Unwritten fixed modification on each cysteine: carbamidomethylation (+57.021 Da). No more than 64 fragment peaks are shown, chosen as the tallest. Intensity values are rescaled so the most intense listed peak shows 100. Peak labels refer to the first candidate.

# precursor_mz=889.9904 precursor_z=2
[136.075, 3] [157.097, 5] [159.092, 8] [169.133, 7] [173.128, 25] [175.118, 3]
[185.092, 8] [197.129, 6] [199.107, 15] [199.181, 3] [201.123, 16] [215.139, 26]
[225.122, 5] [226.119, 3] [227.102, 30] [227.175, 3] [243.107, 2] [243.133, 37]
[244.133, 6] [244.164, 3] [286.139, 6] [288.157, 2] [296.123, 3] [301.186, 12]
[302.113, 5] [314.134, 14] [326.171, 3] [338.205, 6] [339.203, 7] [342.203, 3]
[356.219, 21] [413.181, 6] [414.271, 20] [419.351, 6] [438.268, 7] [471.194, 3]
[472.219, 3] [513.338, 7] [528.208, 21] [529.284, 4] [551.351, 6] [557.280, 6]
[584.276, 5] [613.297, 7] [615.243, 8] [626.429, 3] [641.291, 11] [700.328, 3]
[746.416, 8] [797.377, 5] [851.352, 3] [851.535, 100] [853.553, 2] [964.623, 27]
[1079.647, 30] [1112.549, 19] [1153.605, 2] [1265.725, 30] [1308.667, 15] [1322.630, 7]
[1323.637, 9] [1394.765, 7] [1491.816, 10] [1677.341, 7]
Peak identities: int. SP-CO = 157.10, imm(W) = 159.09, a2 = 173.13, int. SP = 185.09, int. PE-CO = 199.11, b2 = 201.12, int. PQ = 226.12, int. PE = 227.10, y2 = 244.16, b3 = 288.16, int. SPE-H2O = 296.12, y3 = 301.19, int. WD = 302.11, int. SPE = 314.13, int. DLP = 326.17, int. LPQ = 339.20, int. PEW = 413.18, y4 = 414.27, int. PQLV = 438.27, y5 = 513.34, int. PEWD = 528.21, int. PQLVL = 551.35, y6 = 626.43, int. PEWDL = 641.29, b6 = 700.33, y13 2+ = 746.42, y8 = 851.54, y9 = 964.62, y10 = 1079.65, y11 = 1265.73, y12 = 1394.77, y13 = 1491.82
Top hit: SISPEWDLPQLVLGPK
Confidence: confident, 99%
Modified residues: none; Mass error: +2.7 ppm; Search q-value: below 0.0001; Neutral mass: 1777.966 Da; Residues whose order the peaks leave open: S1-I2, P9-Q10, P15-K16

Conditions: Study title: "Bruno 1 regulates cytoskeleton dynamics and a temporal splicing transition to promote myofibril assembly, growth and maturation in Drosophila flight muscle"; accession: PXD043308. The sample analysed here came from Drosophila melanogaster. Conditions of this sample: material: flight muscle. The protease here was trypsin. How were the spectra acquired? On Q Exactive HF, using HCD.